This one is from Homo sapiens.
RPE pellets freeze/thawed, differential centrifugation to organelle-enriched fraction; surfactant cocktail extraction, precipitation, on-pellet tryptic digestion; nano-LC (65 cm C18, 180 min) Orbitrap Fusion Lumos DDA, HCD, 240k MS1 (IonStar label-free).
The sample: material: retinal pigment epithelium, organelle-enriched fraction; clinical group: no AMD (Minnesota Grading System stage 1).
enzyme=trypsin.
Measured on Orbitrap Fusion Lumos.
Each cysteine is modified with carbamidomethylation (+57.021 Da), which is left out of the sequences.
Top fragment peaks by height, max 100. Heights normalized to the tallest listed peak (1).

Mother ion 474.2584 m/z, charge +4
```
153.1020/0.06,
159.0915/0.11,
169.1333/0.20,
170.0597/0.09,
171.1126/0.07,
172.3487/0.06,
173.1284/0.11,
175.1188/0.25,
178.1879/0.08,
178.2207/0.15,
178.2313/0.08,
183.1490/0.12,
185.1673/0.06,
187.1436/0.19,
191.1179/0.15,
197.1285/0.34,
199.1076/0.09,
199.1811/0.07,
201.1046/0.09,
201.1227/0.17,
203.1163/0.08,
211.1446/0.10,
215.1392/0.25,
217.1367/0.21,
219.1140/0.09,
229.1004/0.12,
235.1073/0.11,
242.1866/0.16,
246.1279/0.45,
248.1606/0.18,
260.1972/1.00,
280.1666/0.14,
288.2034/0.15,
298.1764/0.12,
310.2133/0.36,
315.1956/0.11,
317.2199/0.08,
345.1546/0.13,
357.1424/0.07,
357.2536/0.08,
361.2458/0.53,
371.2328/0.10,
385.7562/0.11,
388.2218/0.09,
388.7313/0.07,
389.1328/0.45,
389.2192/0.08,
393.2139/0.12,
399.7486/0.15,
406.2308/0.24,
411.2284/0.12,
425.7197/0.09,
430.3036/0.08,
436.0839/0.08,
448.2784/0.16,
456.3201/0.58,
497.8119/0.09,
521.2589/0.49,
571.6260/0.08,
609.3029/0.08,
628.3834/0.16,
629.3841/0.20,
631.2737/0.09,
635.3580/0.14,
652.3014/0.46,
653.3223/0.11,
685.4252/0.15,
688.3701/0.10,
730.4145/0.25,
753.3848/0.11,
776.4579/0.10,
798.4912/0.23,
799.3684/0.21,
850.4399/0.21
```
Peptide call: SKKPIMLPVTFMDGTTK
Match confidence: confident, 99%
PTMs: none
Calculated monoisotopic mass: 1893.0104 Da
Precursor error: -3.1 ppm
Share of listed intensity explained: 19%
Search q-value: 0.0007
Protein match: Unconventional myosin-VIIa (MYO7A, Q13402)
Protein positions: 1254-1270
Species: Homo sapiens
Precursor neutral mass: 1893.004 Da
Stretches of unproven order: S1-L7, G14-T15, T16-K17
Annotated peaks: 199.1076 (b(2)-NH3), 248.1606 (y(2)), 388.2218 (y(4)-H2O), 399.7486 (b(7)++), 406.2308 (y(4)), 448.2784 (b(8)++), 497.8119 (b(9)++), 521.2589 (y(5)), 652.3014 (y(6)), 798.4912 (b(7)), 799.3684 (y(7))